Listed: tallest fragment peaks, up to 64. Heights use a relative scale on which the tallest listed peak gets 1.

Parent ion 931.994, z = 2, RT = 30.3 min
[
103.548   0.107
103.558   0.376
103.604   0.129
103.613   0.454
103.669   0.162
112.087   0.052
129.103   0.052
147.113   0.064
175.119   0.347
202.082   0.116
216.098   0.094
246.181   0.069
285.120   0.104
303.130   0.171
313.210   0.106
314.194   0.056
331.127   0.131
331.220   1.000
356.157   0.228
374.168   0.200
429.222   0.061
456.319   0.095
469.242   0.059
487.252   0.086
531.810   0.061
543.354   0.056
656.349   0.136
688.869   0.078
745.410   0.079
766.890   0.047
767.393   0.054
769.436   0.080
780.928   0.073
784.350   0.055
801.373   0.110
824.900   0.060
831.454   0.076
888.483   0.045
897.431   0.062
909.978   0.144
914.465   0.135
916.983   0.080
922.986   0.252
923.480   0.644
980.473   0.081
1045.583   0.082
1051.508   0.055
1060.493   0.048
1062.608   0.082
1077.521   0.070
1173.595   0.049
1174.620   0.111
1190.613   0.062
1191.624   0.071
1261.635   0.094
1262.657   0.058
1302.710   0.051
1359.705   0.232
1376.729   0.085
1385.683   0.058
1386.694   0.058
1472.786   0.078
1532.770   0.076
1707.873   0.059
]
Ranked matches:
* SNTALGQELYINIDRR, very high
Calculated mass: 1861.9646 Da
Backbone bonds with an ion: 11 of 15
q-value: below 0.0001
Source protein: Two component transcriptional regulator, LytTR family (Celly_1235, F0RGN4)
Location: 133-148
Neutral mass: 1861.973 Da
Assignments: 175.119: y(1) | 331.220: y(2) | 1062.608: y(8) | 531.810: y(8)++ | 1376.729: y(11) | 688.869: y(11)++ | 745.410: y(12)++ | 780.928: y(13)++ | 831.454: y(14)++ | 888.483: y(15)++ | 202.082: b(2) | 303.130: b(3) | 374.168: b(4) | 487.252: b(5) | 801.373: b(8) | 914.465: b(9) | 1077.521: b(10) | 1190.613: b(11) | 1532.770: b(14) | 313.210: y(2)-H2O | 314.194: y(2)-NH3 | 429.222: y(3)-NH3 | 656.349: y(5)-NH3 | 769.436: y(6)-NH3 | 1045.583: y(8)-NH3 | 1174.620: y(9)-NH3 | 1359.705: y(11)-NH3 | 1472.786: y(12)-NH3 | 285.120: b(3)-H2O | 356.157: b(4)-H2O | 469.242: b(5)-H2O | 784.350: b(8)-NH3 | 897.431: b(9)-NH3 | 1060.493: b(10)-NH3 | 922.986: precursor-H2O++ | 923.480: precursor-NH3++ | 216.098: internal NT | 112.087: imm. R-NH3 | 1191.624: b(11) isotope

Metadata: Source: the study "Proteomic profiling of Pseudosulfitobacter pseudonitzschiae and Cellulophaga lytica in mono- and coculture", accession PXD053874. Organisms in this study: Cellulophaga lytica and Pseudosulfitobacter pseudonitzschiae. The sample: material: cells from agar colonies; medium: RMAR agar (1.2% agar). Digestion: trypsin. The fragmentation method was HCD, and the measurements were made on Orbitrap Exploris 480.